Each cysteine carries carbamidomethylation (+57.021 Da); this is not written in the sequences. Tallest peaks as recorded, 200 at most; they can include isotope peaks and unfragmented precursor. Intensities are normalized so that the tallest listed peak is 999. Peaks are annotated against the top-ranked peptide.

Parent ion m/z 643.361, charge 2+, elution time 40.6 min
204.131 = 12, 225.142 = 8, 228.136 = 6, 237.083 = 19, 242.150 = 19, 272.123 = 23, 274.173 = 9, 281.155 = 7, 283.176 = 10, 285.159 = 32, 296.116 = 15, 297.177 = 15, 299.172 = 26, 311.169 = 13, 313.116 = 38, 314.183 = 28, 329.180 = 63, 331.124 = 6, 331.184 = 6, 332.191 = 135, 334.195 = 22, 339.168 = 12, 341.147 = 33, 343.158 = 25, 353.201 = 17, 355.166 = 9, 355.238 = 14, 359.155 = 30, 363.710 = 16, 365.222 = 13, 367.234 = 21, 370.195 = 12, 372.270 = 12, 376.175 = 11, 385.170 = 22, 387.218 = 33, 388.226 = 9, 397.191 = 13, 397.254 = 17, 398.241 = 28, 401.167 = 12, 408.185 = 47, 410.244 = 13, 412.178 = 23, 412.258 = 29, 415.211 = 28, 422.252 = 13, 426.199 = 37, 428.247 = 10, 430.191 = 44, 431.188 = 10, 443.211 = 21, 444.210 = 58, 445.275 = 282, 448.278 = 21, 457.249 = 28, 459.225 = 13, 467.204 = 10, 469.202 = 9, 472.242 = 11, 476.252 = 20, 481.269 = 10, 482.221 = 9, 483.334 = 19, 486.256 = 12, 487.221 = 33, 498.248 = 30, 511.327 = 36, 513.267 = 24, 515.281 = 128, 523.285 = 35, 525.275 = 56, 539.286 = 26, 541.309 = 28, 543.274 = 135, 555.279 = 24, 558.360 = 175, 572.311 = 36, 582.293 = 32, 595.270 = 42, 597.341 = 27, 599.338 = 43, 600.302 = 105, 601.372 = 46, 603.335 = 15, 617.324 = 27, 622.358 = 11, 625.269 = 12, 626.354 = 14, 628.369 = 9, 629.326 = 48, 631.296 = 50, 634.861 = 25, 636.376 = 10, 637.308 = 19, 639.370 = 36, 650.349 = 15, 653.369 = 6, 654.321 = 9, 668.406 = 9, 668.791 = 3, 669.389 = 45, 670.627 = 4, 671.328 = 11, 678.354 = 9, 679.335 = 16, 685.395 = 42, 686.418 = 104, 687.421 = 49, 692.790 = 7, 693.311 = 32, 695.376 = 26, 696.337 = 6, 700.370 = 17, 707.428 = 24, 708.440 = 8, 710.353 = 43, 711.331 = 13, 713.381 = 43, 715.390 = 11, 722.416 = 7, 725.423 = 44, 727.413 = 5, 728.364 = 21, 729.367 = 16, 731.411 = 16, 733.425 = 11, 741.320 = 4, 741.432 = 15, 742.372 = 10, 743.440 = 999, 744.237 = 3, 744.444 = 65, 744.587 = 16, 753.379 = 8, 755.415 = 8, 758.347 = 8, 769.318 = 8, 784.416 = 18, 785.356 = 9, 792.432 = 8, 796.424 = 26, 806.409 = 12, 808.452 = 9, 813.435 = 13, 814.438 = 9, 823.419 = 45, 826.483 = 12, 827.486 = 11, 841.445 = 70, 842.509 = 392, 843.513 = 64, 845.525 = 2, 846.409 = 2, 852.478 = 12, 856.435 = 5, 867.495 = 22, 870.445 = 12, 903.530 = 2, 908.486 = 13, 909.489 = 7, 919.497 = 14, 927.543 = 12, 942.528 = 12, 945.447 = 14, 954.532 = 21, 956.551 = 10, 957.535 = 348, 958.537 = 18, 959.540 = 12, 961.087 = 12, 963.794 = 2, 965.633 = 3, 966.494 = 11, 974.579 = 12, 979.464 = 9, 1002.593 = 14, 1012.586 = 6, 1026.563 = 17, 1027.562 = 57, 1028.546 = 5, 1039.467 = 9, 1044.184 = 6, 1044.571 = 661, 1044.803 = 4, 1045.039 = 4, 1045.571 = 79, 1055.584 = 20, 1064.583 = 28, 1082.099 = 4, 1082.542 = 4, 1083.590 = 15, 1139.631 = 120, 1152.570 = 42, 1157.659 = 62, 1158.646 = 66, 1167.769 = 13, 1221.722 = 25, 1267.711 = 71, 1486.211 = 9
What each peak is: 204.131 [y2] | 332.191 [y3] | 445.275 [y4] | 558.360 [y5] | 686.418 [y6] | 743.440 [y7] | 842.509 [y8] | 957.535 [y9] | 1044.571 [y10] | 1157.659 [y11] | 242.150 [b3] | 329.180 [b4] | 444.210 [b5] | 543.274 [b6] | 600.302 [b7] | 728.364 [b8] | 841.445 [b9] | 954.532 [b10] | 314.183 [y3-H2O] | 428.247 [y4-NH3] | 669.389 [y6-NH3] | 363.710 [y7-NH3^2+] | 1026.563 [y10-H2O] | 1027.562 [y10-NH3] | 1139.631 [y11-H2O] | 311.169 [b4-H2O] | 426.199 [b5-H2O] | 525.275 [b6-H2O] | 582.293 [b7-H2O] | 710.353 [b8-H2O] | 711.331 [b8-NH3] | 823.419 [b9-H2O] | 1064.583 [b11-H2O] | 515.281 [a6] | 272.123 [int DVG] | 299.172 [int GQL] | 359.155 [int SDVG] | 398.241 [int VGQL] | 412.258 [int GQLL] | 687.421 [y6 iso1] | 729.367 [b8 iso1] | 744.444 [y7 iso1] | 843.513 [y8 iso1] | 958.537 [y9 iso1] | 959.540 [y9 iso2] | 1045.571 [y10 iso1]
Sequence: GAISDVGQLLQGK - 99%
Formula: C55H96N16O19
Monoisotopic mass: 1284.7038 Da
Share of listed intensity explained: 64%
Bonds covered: 10 of 12
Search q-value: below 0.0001
Protein: SusC-like TonB-dependent receptor (Fjoh_3127, A5FF77)
Location: 134-146
Taxon: Flavobacterium johnsoniae
Stretches of unproven order: G1-A2, G12-K13

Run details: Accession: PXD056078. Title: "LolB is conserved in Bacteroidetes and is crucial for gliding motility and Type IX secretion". In terms of species, the sample is from Flavobacterium johnsoniae. Digestion: trypsin. Instrument = timsTOF Pro.